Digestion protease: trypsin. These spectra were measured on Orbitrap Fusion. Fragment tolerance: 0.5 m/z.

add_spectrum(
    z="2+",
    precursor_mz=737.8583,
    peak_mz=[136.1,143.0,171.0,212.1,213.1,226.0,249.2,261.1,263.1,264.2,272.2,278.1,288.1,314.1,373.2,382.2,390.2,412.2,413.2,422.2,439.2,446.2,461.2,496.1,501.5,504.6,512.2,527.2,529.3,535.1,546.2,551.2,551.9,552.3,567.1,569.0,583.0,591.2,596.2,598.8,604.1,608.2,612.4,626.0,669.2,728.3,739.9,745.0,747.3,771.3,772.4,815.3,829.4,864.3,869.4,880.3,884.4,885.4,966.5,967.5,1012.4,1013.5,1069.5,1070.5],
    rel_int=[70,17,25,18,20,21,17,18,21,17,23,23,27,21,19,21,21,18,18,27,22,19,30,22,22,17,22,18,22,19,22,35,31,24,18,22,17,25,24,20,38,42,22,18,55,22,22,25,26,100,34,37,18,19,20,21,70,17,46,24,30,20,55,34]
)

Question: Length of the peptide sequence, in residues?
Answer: 12 amino acid residues.

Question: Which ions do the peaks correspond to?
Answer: 390.2: y_3, 461.2: y_4, 608.2: y_5, 771.3: y_6, 884.4: y_7, 1012.4: y_8, 1069.5: y_9, 278.1: b_2, 591.2: b_5, 373.2: y_3-NH3, 261.1: b_2-NH3, 446.2: b_4-NH3, 772.4: y_6 isotope, 885.4: y_7 isotope, 1013.5: y_8 isotope, 1070.5: y_9 isotope

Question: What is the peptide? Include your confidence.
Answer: YNQGQIYFATNR
Match probability: 99%